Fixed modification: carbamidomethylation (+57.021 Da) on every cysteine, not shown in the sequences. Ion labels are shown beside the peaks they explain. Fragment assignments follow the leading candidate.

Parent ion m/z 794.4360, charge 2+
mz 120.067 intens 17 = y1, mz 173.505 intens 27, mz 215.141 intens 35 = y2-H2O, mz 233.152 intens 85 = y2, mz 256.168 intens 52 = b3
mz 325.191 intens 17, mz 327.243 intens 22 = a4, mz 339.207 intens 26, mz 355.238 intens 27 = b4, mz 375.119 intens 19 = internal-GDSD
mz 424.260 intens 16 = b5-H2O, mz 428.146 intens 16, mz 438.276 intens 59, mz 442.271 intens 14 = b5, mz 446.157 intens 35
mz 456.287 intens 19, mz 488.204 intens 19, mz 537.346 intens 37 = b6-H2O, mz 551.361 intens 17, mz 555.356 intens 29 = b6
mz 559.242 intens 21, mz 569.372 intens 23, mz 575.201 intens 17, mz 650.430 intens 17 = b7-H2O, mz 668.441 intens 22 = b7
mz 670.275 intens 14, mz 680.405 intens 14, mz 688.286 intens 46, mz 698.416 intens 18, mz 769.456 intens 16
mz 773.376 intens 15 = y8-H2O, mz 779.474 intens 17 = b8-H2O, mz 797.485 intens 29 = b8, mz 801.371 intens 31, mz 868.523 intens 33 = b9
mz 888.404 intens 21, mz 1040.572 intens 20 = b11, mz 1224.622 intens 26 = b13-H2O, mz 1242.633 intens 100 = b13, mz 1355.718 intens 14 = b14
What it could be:
- VGVVSILEAGDSDILT 0.99
PTMs: none
Chemical formula: C69H118N16O26
Calculated mass: 1586.8403 Da
Precursor mass error: +10.8 ppm
From protein: Large ribosomal subunit protein eL30 (RPL30, P14120)
Position in protein: 87-102
Precursor neutral mass: 1586.857 Da
Specificity: one end was not made by the enzyme

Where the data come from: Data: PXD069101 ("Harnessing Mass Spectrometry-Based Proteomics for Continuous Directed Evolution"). The sample was obtained from Saccharomyces cerevisiae. Yeast OrthoRep populations carrying the Arabidopsis methionine synthases AtMS1 or AtMS2 were continuously evolved under rising selenomethionine in methionine-free medium. Label-free untargeted proteomics compared evolved with unevolved (starter) populations of each enzyme to assess target enzyme abundance and host methionine metabolic adaptation. Recorded for this sample: method: nano C18 LC, Orbitrap Fusion DDA, label-free. The proteins had been digested by trypsin. For these spectra the fragmentation method was HCD.